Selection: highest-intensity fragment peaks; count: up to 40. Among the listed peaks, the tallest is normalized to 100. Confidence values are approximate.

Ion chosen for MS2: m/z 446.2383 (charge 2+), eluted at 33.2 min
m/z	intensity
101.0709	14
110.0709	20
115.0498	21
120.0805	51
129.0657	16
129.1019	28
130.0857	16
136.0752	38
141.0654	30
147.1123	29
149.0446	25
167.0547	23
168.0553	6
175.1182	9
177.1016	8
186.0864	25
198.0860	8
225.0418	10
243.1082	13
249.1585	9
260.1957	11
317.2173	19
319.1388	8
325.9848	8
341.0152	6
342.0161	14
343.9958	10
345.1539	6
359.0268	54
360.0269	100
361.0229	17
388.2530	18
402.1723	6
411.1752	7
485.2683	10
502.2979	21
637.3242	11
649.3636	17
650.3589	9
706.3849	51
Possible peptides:
* GGAGFNAGLK, 99%
Formula: C39H62N12O12 | Calculated monoisotopic mass: 890.4610 Da | Precursor error: +1.2 ppm | Bonds covered: 8 of 9 | Observed mass: 890.462 Da | Order not shown by the fragments: none
Peak labels: {"115.05": "b2", "120.08": "imm(F)", "129.10": "y1-H2O", "130.09": "y1-NH3", "147.11": "y1", "186.09": "b3", "243.11": "b4", "260.20": "y2", "317.22": "y3", "319.14": "int. GFN", "388.25": "y4", "485.27": "y5-NH3", "502.30": "y5", "649.36": "y6", "706.38": "y7"}

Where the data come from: Protease: trypsin. For these measurements the instrument was Q Exactive and fragmentation was done by HCD.